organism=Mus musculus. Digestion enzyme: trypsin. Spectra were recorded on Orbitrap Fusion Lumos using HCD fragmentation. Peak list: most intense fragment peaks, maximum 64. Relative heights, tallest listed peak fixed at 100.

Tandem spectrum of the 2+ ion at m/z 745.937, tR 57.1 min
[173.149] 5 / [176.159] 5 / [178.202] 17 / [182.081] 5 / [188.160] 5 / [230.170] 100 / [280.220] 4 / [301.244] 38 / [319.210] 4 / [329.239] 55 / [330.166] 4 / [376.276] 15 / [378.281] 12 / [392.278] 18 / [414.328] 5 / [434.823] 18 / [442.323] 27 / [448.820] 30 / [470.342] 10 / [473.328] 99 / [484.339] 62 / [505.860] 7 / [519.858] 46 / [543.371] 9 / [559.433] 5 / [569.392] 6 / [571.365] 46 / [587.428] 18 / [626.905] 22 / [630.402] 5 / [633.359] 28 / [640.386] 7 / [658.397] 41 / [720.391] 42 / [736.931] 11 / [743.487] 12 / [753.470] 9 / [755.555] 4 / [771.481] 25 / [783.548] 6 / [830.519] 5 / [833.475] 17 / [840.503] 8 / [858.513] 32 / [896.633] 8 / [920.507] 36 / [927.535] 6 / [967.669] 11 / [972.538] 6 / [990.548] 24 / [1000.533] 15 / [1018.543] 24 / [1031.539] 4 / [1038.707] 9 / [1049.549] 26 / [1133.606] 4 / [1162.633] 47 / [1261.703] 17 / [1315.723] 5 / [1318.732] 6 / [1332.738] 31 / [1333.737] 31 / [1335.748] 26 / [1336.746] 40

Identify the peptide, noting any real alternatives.
(tmt)-VLESLSC(cam)PK(tmt) (confidence 0.99)

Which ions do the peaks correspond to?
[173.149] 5 n/a / [176.159] 5 n/a / [178.202] 17 n/a / [182.081] 5 n/a / [188.160] 5 n/a / [230.170] 100 whole tag / [280.220] 4 n/a / [301.244] 38 a1 / [319.210] 4 n/a / [329.239] 55 b1 / [330.166] 4 int(LES) / [376.276] 15 y1 / [378.281] 12 n/a / [392.278] 18 n/a / [414.328] 5 a2 / [434.823] 18 n/a / [442.323] 27 b2 / [448.820] 30 n/a / [470.342] 10 n/a / [473.328] 99 y2 / [484.339] 62 n/a / [505.860] 7 n/a / [519.858] 46 n/a / [543.371] 9 a3 / [559.433] 5 n/a / [569.392] 6 n/a / [571.365] 46 b3 / [587.428] 18 n/a / [626.905] 22 n/a / [630.402] 5 a4 / [633.359] 28 y3 / [640.386] 7 b4-H2O / [658.397] 41 b4 / [720.391] 42 y4 / [736.931] 11 parent-H2O^2+ / [743.487] 12 a5 / [753.470] 9 b5-H2O / [755.555] 4 n/a / [771.481] 25 b5 / [783.548] 6 n/a / [830.519] 5 a6 / [833.475] 17 y5 / [840.503] 8 b6-H2O / [858.513] 32 b6 / [896.633] 8 n/a / [920.507] 36 y6 / [927.535] 6 n/a / [967.669] 11 n/a / [972.538] 6 n/a / [990.548] 24 a7 / [1000.533] 15 b7-H2O / [1018.543] 24 b7 / [1031.539] 4 y7-H2O / [1038.707] 9 n/a / [1049.549] 26 y7 / [1133.606] 4 n/a / [1162.633] 47 y8 / [1261.703] 17 n/a / [1315.723] 5 n/a / [1318.732] 6 n/a / [1332.738] 31 n/a / [1333.737] 31 n/a / [1335.748] 26 n/a / [1336.746] 40 n/a

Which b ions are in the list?
b1, b2, b3, b4, b5, b6 and b7.

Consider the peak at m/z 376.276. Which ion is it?
m/z 376.276 is identified as y1, representing the last residue (K), charge 1+.